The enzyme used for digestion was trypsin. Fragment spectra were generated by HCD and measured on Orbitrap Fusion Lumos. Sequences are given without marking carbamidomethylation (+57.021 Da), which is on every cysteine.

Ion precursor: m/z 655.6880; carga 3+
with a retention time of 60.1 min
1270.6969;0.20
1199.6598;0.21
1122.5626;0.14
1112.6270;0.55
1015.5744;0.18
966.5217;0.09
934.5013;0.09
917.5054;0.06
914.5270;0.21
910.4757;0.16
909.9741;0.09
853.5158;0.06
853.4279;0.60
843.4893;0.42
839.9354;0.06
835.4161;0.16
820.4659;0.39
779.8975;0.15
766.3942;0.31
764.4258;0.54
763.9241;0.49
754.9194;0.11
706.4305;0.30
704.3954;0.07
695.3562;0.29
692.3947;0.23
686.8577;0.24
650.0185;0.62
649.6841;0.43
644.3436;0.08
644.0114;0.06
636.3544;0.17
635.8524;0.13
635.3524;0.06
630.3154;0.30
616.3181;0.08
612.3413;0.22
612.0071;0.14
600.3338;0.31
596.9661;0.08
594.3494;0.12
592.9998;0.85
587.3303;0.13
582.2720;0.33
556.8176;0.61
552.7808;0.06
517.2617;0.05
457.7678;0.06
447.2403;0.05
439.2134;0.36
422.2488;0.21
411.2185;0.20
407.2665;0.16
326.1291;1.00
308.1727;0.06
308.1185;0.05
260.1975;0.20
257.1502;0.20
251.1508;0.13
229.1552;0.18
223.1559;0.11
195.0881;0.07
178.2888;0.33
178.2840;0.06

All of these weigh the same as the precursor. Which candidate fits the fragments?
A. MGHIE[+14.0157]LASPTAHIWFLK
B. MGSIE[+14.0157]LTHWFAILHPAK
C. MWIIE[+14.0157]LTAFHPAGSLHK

A, namely MGHIE[+14.0157]LASPTAHIWFLK. Number of matched b and y ions: 29 for A, 2 for B and 3 for C.

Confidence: 90%
Ion assignments: 326.13 -> b3+, 593.00 -> y15+++, 650.02 -> precursor-H2O+++ iso1, 556.82 -> y9++, 853.43 -> b8+, 1112.63 -> y9+, 764.43 -> y13++ iso1, 763.92 -> y13++, 649.68 -> precursor-H2O+++, 843.49 -> y6+, 820.47 -> y14++, 439.21 -> b4+, 582.27 -> b5+, 766.39 -> b7+, 600.33 -> y10++, 630.32 -> b12++, 706.43 -> y5+, 695.36 -> b6+, 686.86 -> b13++, 692.39 -> y12++, 612.34 -> y16+++ iso1, 422.25 -> y6++, 914.53 -> y7+, 1199.66 -> y10+, 260.20 -> y2+, 411.22 -> a4+, 1270.70 -> y11+, 257.15 -> int(IE[+14.0157]), 229.16 -> int(IE[+14.0157]-CO), 1015.57 -> y8+, 636.35 -> y11++ iso1, 910.48 -> b16++ iso1, 407.27 -> y3+, 835.42 -> b8-H2O+, 779.90 -> b14++, 1122.56 -> b11+, 612.01 -> y16+++, 635.85 -> y11++, 251.15 -> int(HI), 223.16 -> int(HI-CO), 754.92 -> y13-H2O++, 909.97 -> b16++, 195.09 -> int(GH), 917.51 -> y16++, 552.78 -> b11-H2O++, 308.17 -> int(GHI), 457.77 -> y7++, 308.12 -> b3-H2O+, 447.24 -> int(IWF), 517.26 -> b10-H2O++